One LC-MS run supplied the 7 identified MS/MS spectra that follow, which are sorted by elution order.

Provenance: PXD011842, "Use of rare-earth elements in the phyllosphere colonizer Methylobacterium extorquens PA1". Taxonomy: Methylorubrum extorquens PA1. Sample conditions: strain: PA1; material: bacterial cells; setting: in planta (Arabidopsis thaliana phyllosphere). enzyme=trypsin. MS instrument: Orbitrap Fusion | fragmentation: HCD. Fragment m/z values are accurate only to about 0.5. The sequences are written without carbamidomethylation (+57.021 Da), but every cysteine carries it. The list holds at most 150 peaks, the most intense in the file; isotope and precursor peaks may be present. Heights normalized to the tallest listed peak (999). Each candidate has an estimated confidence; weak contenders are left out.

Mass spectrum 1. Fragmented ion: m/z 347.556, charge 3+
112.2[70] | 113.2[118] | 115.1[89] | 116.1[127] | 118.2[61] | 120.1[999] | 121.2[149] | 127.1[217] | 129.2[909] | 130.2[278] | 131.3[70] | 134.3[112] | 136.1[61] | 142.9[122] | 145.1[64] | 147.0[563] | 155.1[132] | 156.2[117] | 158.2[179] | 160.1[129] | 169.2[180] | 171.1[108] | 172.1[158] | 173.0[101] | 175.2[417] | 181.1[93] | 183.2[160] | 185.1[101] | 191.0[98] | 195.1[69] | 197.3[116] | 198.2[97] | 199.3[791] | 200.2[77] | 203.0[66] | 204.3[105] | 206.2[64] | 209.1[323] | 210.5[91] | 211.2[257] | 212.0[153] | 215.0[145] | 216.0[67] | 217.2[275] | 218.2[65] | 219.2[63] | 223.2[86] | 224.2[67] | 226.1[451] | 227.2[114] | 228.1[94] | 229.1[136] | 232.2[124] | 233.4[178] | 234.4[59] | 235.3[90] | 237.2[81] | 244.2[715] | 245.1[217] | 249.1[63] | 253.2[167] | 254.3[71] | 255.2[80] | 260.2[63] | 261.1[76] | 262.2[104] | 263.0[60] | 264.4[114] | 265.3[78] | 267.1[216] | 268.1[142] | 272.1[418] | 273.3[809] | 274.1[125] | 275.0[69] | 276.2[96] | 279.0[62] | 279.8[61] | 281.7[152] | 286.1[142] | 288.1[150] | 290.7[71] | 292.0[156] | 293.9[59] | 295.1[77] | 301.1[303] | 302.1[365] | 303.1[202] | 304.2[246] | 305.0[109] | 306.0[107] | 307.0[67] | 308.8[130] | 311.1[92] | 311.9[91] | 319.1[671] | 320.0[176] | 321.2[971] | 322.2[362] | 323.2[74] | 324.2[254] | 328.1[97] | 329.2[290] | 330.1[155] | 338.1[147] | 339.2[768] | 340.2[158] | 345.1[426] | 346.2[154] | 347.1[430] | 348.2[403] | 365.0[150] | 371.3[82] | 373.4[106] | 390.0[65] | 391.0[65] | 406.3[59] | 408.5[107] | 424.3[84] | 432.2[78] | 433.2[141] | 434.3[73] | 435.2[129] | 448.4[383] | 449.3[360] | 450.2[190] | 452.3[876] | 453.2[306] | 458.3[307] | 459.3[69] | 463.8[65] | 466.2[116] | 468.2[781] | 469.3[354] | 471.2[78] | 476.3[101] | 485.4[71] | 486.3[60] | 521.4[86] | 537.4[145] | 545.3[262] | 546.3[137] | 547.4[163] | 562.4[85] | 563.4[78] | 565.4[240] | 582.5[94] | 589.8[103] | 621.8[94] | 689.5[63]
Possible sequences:
1) KPLILMTPK - very high
Mods: none
Elemental formula: C49H89N11O11S
Calculated mass: 1039.6464 Da
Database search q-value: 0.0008
Observed mass: 1039.646 Da
Residues the ladder does not order: K1-P2
What each peak is:
- y1, 147.0
- b2, 226.1
- y2, 244.2
- y5^2, 295.1
- b3-18, 321.2
- b3, 339.2
- y3, 345.1
- b4, 452.3
- b4 iso1, 453.2
- b5, 565.4

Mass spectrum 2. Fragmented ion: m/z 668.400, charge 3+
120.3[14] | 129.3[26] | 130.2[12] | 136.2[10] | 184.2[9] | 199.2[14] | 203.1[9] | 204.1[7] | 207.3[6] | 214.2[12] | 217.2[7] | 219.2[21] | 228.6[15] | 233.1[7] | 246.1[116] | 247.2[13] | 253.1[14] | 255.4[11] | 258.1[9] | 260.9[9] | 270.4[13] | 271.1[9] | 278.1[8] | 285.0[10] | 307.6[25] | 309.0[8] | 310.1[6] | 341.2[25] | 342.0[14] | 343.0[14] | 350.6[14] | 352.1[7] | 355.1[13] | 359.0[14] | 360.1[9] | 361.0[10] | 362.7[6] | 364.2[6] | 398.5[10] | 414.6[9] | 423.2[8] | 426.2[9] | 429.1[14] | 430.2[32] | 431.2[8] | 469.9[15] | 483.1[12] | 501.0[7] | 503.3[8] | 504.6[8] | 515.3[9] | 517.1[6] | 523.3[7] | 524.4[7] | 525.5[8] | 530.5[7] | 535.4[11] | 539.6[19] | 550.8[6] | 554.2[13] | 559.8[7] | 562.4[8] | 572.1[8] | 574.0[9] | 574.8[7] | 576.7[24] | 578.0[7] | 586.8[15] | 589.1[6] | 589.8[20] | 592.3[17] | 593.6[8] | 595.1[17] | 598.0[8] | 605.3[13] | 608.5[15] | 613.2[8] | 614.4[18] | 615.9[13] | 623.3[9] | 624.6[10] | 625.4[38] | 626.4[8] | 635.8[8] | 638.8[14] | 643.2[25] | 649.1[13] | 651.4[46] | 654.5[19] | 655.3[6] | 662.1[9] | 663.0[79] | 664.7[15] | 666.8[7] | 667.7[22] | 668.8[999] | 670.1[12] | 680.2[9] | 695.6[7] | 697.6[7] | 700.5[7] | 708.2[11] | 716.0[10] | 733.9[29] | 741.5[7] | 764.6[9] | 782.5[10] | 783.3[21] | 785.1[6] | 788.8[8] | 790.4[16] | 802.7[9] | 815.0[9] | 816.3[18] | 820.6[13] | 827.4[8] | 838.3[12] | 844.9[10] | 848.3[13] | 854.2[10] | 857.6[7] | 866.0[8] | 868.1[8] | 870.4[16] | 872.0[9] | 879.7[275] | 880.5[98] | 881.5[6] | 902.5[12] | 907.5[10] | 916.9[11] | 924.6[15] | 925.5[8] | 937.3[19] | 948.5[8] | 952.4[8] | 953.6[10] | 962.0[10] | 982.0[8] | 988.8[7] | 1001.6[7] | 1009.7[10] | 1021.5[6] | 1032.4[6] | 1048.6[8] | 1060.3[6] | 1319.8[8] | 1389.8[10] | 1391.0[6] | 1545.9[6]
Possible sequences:
1) IGLRPIVAINKVDRPDAR - high
Mods: none
Elemental formula: C88H155N29O24
Calculated mass: 2002.1800 Da
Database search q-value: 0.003
Observed mass: 2002.178 Da
Residues the ladder does not order: I1-P5, I6-A8, I9-D13, R14-D16, A17-R18
What each peak is:
- y2, 246.1
- y5^2, 307.6
- y5, 614.4
- y13^2, 733.9
- b8, 820.6
- b16^2, 879.7
- b13, 1389.8
- b13 iso1, 1391.0

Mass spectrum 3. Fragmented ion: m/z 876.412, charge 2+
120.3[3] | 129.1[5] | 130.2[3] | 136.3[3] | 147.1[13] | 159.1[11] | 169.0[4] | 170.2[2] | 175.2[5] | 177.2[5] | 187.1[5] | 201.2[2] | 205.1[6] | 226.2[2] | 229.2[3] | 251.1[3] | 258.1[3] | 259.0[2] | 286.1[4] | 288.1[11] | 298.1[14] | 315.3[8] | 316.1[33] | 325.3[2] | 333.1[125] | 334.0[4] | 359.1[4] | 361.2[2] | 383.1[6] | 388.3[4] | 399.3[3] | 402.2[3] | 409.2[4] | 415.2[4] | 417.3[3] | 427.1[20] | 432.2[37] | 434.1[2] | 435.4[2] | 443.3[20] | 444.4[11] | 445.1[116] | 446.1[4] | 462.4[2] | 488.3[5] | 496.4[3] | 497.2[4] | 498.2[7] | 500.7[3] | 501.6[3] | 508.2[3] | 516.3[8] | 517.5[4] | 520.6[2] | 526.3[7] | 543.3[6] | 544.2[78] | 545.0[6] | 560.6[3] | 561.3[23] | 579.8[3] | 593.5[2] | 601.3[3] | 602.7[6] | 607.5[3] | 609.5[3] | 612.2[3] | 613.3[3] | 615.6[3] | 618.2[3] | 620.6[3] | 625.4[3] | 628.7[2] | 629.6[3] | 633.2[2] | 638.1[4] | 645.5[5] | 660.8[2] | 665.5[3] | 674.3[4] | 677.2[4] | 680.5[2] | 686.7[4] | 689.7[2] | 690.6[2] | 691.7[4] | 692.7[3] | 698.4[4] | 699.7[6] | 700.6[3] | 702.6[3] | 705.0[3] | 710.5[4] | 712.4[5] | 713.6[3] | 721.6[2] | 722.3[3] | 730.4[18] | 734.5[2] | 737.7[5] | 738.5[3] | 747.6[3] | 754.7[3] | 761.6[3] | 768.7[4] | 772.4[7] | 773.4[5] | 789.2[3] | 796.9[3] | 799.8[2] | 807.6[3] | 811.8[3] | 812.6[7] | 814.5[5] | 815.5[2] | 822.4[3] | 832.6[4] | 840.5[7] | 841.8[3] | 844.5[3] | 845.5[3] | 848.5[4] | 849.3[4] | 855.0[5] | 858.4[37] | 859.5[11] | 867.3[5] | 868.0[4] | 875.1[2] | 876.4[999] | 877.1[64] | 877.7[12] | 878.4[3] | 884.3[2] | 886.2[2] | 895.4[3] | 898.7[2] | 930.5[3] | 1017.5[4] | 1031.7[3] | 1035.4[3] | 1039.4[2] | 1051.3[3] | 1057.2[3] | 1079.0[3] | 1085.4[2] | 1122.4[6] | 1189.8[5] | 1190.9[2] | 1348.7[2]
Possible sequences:
1) GFEAGTGDSASGQVEALR - high
Mods: none
Elemental formula: C72H114N22O29
Calculated mass: 1750.8122 Da
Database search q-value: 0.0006
Observed mass: 1750.809 Da
Residues the ladder does not order: G1-F2, E3-D8, A10-S11, G12-V14, E15-A16
What each peak is:
- y1, 175.2
- a2, 177.2
- b2-18, 187.1
- b2, 205.1
- y2, 288.1
- b3-18, 316.1
- y4, 488.3
- y6-17, 698.4
- y7, 772.4
- b9, 822.4
- y9, 930.5
- y10, 1017.5

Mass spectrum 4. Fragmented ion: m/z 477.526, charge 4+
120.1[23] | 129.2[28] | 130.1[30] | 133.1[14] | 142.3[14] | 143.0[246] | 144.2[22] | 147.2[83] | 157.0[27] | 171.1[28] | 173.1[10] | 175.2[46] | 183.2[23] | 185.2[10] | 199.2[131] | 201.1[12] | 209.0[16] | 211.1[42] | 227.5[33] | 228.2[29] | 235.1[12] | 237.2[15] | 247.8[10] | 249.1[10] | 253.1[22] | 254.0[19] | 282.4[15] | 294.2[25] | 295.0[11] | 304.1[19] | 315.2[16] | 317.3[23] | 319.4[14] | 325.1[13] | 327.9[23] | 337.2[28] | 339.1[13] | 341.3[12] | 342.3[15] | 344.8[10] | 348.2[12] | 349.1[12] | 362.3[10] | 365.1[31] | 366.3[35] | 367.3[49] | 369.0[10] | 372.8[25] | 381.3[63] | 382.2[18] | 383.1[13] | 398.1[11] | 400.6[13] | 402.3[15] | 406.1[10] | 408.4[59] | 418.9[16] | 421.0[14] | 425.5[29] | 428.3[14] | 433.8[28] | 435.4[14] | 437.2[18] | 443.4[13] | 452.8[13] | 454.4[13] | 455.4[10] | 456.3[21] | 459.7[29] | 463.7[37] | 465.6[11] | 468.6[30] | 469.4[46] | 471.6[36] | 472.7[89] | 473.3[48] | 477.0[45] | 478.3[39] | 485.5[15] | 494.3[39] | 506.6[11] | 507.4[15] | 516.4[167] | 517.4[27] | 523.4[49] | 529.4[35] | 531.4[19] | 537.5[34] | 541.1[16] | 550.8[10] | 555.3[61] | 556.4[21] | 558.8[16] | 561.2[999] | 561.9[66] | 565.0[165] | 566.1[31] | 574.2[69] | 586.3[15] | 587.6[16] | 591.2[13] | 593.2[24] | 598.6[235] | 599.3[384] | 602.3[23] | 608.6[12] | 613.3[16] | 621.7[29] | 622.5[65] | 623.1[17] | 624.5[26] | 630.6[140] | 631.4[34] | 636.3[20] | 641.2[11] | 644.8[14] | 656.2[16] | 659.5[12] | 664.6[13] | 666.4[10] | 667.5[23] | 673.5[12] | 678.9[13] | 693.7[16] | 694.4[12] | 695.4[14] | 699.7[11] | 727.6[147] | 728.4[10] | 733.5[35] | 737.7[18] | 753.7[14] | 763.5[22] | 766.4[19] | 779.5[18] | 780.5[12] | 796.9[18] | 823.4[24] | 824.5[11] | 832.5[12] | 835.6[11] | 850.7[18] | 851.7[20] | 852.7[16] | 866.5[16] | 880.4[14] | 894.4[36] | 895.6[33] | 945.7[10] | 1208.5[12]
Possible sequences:
1) IIARPIDALEAAAEAARR - very high
Mods: none
Elemental formula: C82H143N27O25
Calculated mass: 1906.0748 Da
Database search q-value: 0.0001
Observed mass: 1906.075 Da
Residues the ladder does not order: A3-R4, P5-I6, E10-A13, E14-R17
What each peak is:
- y1, 175.2
- a2, 199.2
- y9^2, 472.7
- y10^2, 529.4
- y16^3, 561.2
- y11^2, 565.0
- y17^3, 598.6
- y5, 602.3
- y12^2, 622.5
- y14^2, 727.6

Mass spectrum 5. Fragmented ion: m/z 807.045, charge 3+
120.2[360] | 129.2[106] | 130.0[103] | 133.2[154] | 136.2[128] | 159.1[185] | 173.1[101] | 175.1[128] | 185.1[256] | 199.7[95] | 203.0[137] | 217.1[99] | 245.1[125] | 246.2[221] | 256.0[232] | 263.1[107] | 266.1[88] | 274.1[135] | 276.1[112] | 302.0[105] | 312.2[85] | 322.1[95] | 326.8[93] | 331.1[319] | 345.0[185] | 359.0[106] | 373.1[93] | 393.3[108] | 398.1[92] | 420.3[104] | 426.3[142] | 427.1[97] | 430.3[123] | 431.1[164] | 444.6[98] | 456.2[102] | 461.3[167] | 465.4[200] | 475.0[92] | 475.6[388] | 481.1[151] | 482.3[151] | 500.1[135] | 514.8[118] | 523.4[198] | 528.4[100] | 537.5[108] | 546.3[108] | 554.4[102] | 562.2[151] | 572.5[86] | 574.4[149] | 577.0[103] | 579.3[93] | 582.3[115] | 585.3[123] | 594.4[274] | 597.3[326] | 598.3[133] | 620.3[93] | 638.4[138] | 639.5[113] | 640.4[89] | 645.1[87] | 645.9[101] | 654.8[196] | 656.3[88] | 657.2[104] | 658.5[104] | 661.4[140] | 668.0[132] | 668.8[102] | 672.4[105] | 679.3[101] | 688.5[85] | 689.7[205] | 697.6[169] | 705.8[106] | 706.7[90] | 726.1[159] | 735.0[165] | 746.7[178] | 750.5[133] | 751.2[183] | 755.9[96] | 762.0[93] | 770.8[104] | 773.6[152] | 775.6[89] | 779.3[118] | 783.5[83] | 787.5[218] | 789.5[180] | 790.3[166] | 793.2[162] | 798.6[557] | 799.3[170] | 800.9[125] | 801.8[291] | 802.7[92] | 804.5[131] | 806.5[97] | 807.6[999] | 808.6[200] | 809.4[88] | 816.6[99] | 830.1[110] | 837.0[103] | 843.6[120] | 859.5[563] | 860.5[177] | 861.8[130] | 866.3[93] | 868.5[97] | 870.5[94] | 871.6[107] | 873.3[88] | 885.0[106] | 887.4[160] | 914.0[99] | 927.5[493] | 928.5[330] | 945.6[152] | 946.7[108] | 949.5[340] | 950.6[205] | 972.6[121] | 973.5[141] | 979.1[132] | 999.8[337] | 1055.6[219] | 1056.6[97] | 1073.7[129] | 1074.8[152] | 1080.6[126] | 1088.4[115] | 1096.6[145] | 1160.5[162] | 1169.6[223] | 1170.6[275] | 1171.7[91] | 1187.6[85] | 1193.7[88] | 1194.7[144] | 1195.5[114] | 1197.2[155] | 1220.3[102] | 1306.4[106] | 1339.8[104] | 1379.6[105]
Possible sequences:
1) CLAEGFAYQGEPFPTLDNHPR - very high
Mods: only the fixed ones
Elemental formula: C108H155N29O33S
Calculated mass: 2418.1063 Da
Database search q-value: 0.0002
Observed mass: 2418.113 Da
Residues the ladder does not order: C1-L2, G5-F6, A7-Q9, G10-E11, P14-T15, N18-H19
What each peak is:
- immonium F, 120.2
- immonium Y, 136.2
- y1, 175.1
- a2, 246.2
- b2, 274.1
- b3, 345.0
- b4-18, 456.2
- y4, 523.4
- y10^2, 597.3
- y5, 638.4
- y6, 751.2
- y15^2, 871.6
- y8, 949.5
- y8 iso1, 950.6
- y17^2, 973.5
- y19^2, 1073.7
- b19^2, 1074.8
- y9, 1096.6
- y10, 1193.7
- y12, 1379.6

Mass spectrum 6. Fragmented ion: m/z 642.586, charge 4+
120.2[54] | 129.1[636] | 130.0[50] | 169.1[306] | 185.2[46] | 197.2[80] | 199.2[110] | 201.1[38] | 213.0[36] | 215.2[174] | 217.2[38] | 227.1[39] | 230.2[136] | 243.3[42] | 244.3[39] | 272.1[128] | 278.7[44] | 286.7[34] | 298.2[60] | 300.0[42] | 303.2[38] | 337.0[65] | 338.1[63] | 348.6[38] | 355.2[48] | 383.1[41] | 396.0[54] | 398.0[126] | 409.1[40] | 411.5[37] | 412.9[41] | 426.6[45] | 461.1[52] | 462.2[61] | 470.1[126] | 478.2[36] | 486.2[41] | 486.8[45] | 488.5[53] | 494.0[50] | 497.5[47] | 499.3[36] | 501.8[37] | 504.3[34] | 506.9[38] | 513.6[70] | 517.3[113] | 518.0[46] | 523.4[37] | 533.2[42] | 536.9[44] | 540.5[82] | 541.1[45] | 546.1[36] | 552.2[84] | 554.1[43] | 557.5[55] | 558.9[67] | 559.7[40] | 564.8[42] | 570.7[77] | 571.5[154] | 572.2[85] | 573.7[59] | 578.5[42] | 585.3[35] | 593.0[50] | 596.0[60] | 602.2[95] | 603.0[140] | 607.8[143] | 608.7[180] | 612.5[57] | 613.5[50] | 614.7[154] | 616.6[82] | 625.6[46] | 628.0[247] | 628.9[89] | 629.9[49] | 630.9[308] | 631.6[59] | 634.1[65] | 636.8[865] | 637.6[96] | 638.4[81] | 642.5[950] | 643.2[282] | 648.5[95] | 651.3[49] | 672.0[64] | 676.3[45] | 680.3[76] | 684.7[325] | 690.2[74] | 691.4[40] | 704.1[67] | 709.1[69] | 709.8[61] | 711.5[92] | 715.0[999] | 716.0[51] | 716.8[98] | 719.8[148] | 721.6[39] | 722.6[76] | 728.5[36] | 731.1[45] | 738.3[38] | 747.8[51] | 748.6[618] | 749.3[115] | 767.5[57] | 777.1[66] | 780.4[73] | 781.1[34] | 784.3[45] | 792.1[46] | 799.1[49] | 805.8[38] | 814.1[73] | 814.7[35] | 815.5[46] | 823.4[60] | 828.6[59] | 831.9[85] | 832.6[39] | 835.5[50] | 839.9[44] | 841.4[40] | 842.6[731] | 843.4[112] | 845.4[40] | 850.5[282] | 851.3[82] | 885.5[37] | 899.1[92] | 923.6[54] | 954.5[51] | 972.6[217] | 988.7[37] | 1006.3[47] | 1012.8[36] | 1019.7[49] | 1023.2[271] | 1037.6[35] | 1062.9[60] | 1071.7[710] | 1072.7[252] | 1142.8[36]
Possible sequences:
1) TKPVPTFDEMKEQIDQYLTRK - very high
Mods: none
Elemental formula: C114H183N29O36S
Calculated mass: 2566.3101 Da
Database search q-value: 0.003
Observed mass: 2566.315 Da
Residues the ladder does not order: T1-K2, P3-V4, D8-M10, K11-Y17, L18-T19, R20-K21
What each peak is:
- y1-18, 129.1
- b2, 230.2
- y2, 303.2
- y4, 517.3
- b5, 523.4
- b17^3, 684.7
- y11^2, 711.5
- y17^3, 715.0
- y14^2, 899.1
- y15^2, 972.6
- y16^2, 1023.2
- y17^2, 1071.7

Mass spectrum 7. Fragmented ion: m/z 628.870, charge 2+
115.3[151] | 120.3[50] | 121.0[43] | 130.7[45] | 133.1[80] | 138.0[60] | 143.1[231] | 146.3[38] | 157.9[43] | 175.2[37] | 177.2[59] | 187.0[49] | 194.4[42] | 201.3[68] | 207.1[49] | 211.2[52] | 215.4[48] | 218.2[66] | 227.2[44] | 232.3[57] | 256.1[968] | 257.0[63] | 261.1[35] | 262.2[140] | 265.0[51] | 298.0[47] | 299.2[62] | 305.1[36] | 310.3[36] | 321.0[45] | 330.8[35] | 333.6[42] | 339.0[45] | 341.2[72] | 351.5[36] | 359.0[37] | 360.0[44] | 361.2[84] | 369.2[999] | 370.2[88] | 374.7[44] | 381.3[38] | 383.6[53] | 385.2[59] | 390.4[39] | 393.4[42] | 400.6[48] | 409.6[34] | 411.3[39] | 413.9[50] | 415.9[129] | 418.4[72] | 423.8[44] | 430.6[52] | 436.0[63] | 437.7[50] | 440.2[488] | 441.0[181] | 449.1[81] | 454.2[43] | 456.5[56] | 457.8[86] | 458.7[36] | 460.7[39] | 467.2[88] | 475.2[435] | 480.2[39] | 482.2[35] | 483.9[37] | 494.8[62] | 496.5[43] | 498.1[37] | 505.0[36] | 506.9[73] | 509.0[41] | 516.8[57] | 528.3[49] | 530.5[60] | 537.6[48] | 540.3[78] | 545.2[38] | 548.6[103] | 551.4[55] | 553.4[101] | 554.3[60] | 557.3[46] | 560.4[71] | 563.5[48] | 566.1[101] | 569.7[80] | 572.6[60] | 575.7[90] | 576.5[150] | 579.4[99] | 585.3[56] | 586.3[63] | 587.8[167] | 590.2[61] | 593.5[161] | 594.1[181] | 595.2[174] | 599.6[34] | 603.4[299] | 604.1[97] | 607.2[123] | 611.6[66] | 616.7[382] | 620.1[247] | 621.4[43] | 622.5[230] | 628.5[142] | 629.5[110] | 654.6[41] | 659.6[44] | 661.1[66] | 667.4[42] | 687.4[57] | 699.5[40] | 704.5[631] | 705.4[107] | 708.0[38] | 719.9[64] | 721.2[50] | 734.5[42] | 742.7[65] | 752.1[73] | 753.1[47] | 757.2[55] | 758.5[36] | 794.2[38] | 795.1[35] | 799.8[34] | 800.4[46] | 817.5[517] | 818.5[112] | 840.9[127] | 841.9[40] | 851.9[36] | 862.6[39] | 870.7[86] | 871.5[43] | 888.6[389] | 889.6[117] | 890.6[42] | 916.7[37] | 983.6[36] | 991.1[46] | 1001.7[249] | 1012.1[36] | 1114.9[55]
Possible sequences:
1) LLRGLTVGNDAK - high
Mods: none
Elemental formula: C54H97N17O17
Calculated mass: 1255.7248 Da
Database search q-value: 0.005
Observed mass: 1255.725 Da
Residues the ladder does not order: R3-G4, V7-D10, A11-K12
What each peak is:
- y2, 218.2
- b2, 227.2
- b4, 440.2
- b4 iso1, 441.0
- b5, 553.4
- y6, 603.4
- p-18^2, 620.1
- b6, 654.6
- y7, 704.5
- y7 iso1, 705.4
- y8, 817.5
- y8 iso1, 818.5